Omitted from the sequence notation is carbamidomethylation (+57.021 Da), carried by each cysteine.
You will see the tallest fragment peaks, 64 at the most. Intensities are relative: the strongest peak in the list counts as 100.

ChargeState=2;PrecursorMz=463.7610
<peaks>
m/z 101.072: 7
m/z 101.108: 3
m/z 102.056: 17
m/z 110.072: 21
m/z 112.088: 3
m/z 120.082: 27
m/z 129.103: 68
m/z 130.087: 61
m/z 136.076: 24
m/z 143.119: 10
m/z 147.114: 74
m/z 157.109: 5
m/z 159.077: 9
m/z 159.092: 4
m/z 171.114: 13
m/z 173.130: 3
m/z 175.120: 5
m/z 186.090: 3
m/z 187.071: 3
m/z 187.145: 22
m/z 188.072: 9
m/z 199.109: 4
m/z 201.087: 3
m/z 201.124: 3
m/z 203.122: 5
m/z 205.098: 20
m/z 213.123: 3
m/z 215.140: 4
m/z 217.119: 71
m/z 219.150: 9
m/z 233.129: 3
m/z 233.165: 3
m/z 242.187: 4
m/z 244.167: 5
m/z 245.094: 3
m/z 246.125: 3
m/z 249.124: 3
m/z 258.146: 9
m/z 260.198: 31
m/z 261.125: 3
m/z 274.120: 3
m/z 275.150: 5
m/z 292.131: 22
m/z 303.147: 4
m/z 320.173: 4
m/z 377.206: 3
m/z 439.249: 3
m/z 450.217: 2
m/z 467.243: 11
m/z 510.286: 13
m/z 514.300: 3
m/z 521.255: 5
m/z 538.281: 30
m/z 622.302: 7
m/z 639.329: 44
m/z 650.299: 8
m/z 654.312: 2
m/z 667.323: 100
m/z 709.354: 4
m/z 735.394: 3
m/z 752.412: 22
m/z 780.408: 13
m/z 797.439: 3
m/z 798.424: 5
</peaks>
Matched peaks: 101.108: imm K; 102.056: imm E; 112.088: imm R-NH3; 120.082: imm F; 129.103: y1-H2O; 130.087: y1-NH3; 136.076: imm Y; 147.114: y1; 201.087: internal-AE; 242.187: y2-H2O; 260.198: y2; 303.147: b2-NH3; 320.173: b2; 439.249: a3; 450.217: b3-NH3; 467.243: b3; 510.286: a4; 521.255: b4-NH3; 538.281: b4; 639.329: a5; 650.299: b5-NH3; 667.323: b5; 752.412: a6; 780.408: b6
Top candidate: RYFAELK [confident]
Mods: none
Formula: C44H67N11O11
Theoretical neutral mass: 925.5022 Da
Mass error: +5.7 ppm
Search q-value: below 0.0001
Source protein: NADH dehydrogenase [ubiquinone] 1 alpha subcomplex subunit 13 (CAALFM_C108080CA, A0A1D8PE69)
Species: Candida albicans

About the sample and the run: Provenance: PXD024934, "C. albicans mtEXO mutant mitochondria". Organism(s): Candida albicans. Recorded for this sample: material: isolated mitochondria; extract: FASP trypsin digest. Proteins were proteolysed with trypsin. Tandem mass spectra were obtained on LTQ Orbitrap Elite by means of HCD fragmentation.